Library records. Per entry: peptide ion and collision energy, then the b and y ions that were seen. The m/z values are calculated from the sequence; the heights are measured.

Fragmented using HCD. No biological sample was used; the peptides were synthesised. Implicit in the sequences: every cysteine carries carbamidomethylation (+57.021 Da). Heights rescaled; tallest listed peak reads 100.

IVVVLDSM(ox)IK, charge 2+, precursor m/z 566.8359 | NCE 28
peak 147.11 7 y1
peak 213.16 73 b2
peak 260.20 3 y2
peak 312.23 32 b3
peak 407.23 1 y3
peak 411.30 11 b4
peak 460.76 6 y8²⁺
peak 494.26 10 y4
peak 524.38 3 b5
peak 609.29 25 y5
peak 722.38 56 y6
peak 821.44 53 y7
peak 920.51 100 y8

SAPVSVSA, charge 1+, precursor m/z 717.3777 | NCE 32
peak 159.08 7 b2
peak 177.09 47 y2
peak 256.13 87 b3
peak 276.16 4 y3
peak 355.20 33 b4
peak 363.19 16 y4
peak 442.23 22 b5
peak 541.30 21 b6
peak 559.31 100 y6
peak 628.33 3 b7

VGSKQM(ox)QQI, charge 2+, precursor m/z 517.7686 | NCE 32
peak 132.10 34 y1
peak 157.10 100 b2
peak 244.13 17 b3
peak 260.16 32 y2
peak 324.16 23 b6²⁺
peak 372.22 9 b4
peak 388.19 98 b7²⁺
peak 439.72 3 y7²⁺
peak 452.22 64 b8²⁺
peak 468.23 15 y8²⁺
peak 500.28 38 b5
peak 535.25 9 y4
peak 647.32 63 b6
peak 663.31 5 y5
peak 775.38 99 b7
peak 791.41 17 y6
peak 878.44 41 y7
peak 903.44 23 b8
peak 935.46 82 y8

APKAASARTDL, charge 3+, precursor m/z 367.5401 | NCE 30
peak 132.10 36 y1
peak 169.10 26 b2
peak 297.19 42 b3
peak 299.17 17 b7²⁺
peak 368.23 39 b4
peak 439.27 16 b5
peak 466.76 29 y9²⁺
peak 485.26 24 b10²⁺
peak 504.28 24 y4
peak 515.29 38 y10²⁺
peak 575.31 44 y5
peak 662.35 42 y6
peak 733.38 34 y7
peak 804.42 100 y8
peak 932.52 14 y9

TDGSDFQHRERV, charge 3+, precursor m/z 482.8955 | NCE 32
peak 217.08 14 b2
peak 274.10 1 b3
peak 274.19 4 y2
peak 348.70 2 y5²⁺
peak 403.23 2 y3
peak 412.73 2 y6²⁺
peak 486.26 31 y7²⁺
peak 543.78 14 y8²⁺
peak 587.29 15 y9²⁺
peak 615.80 100 y10²⁺
peak 665.30 7 b11²⁺
peak 673.32 45 y11²⁺

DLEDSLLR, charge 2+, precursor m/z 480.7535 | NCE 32
peak 175.12 15 y1
peak 229.12 21 b2
peak 288.20 11 y2
peak 358.16 3 b3
peak 401.29 5 y3
peak 488.32 36 y4
peak 603.35 56 y5
peak 732.39 100 y6

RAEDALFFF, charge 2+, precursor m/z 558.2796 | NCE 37
peak 166.09 51 y1
peak 313.15 29 y2
peak 357.19 3 b3
peak 472.22 36 b4
peak 475.74 2 b8²⁺
peak 543.25 34 b5
peak 656.34 93 b6
peak 803.40 100 b7
peak 950.47 12 b8

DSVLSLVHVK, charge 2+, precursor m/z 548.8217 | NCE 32
peak 147.11 6 y1
peak 203.07 24 b2
peak 246.18 8 y2
peak 302.13 31 b3
peak 341.72 1 y6²⁺
peak 383.24 31 y3
peak 398.26 6 y7²⁺
peak 415.22 5 b4
peak 447.79 5 y8²⁺
peak 482.31 18 y4
peak 491.31 2 y9²⁺
peak 502.25 2 b5
peak 595.39 19 y5
peak 682.42 100 y6
peak 795.51 87 y7
peak 851.46 2 b8
peak 894.58 10 y8

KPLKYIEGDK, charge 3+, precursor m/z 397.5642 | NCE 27
peak 147.11 10 y1
peak 226.15 2 b2
peak 262.14 3 y2
peak 281.15 2 y5²⁺
peak 315.70 1 b5²⁺
peak 319.16 15 y3
peak 339.24 8 b3
peak 362.68 1 y6²⁺
peak 372.24 2 b6²⁺
peak 426.73 8 y7²⁺
peak 448.20 25 y4
peak 467.33 4 b4
peak 483.27 8 y8²⁺
peak 522.79 8 b9²⁺
peak 531.80 100 y9²⁺
peak 561.29 15 y5
peak 630.40 2 b5
peak 724.35 20 y6
peak 852.45 20 y7
peak 965.53 7 y8

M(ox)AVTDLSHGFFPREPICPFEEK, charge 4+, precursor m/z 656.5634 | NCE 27
peak 147.11 8 y1
peak 219.08 31 b2
peak 276.16 15 y2
peak 318.15 25 b3
peak 436.20 3 b8²⁺
peak 464.71 1 b9²⁺
peak 534.22 3 b5
peak 630.64 21 y15³⁺
peak 647.31 3 b6
peak 649.32 8 y5
peak 652.82 24 y10²⁺
peak 658.98 3 b17³⁺
peak 659.65 10 y16³⁺
peak 660.31 7 b12²⁺
peak 697.34 18 y17³⁺
peak 701.35 10 y11²⁺
peak 735.69 14 y18³⁺
peak 769.37 100 y19³⁺
peak 774.88 8 y12²⁺
peak 802.39 80 y20³⁺
peak 809.35 1 y6
peak 826.07 28 y21³⁺
peak 848.41 8 y13²⁺
peak 876.92 32 y14²⁺
peak 945.45 8 y15²⁺
peak 987.96 4 b17²⁺
peak 988.97 8 y16²⁺
peak 1019.49 1 y8
peak 1045.51 3 y17²⁺
peak 1103.03 1 y18²⁺